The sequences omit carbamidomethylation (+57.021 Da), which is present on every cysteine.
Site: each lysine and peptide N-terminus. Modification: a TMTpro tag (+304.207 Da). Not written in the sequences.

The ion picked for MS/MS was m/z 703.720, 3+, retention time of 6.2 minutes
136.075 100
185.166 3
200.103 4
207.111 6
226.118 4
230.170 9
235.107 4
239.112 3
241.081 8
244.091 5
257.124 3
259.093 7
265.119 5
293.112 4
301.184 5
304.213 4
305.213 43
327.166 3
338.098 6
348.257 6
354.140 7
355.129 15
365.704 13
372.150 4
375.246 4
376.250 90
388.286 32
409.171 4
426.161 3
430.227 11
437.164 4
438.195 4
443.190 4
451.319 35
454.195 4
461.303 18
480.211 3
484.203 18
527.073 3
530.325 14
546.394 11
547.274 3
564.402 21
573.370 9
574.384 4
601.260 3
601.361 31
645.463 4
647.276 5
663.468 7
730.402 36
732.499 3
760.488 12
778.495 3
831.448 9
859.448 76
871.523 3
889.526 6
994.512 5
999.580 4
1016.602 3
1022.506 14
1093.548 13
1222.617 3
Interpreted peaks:
451.319,y(1)
564.402,y(2)
663.468,y(3)
760.488,y(4)
1016.602,y(6)
376.250,b(1)
530.325,b(3)
601.361,b(4)
730.402,b(5)
859.448,b(6)
1022.506,b(7)
1093.548,b(8)
546.394,y(2)-H2O
645.463,y(3)-H2O
871.523,y(5)-NH3
999.580,y(6)-NH3
348.257,a(1)
573.370,a(4)
831.448,a(6)
994.512,a(7)
200.103,int. AQ
207.111,int. YA-CO
226.118,int. PGA
235.107,int. YA
241.081,int. EE-H2O
257.124,int. QQ
259.093,int. EE
265.119,int. EY-CO
293.112,int. EY
354.140,int. QQD[Dehydrated]
484.203,int. PGAEE
136.075,imm. Y
305.213,intact tag
First choice: APGAEEYAQQD[Dehydrated]VLK [85%]
PTMs: dehydration on D11
Matched intensity: 76%
Cleavages seen: 11 of 13
Protein: 2',3'-cyclic-nucleotide 3'-phosphodiesterase (CNP, P09543)
Position in protein: 262-275
Protein's organism: Homo sapiens

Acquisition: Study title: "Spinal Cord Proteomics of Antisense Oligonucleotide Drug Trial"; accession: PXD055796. In terms of species, the sample is from Homo sapiens. Sample details: run type: fraction series; material: spinal cord tissue; extract: high-pH reversed-phase peptide fraction; fraction: 57. The protease used was trypsin. Instrument: Orbitrap Astral, HCD.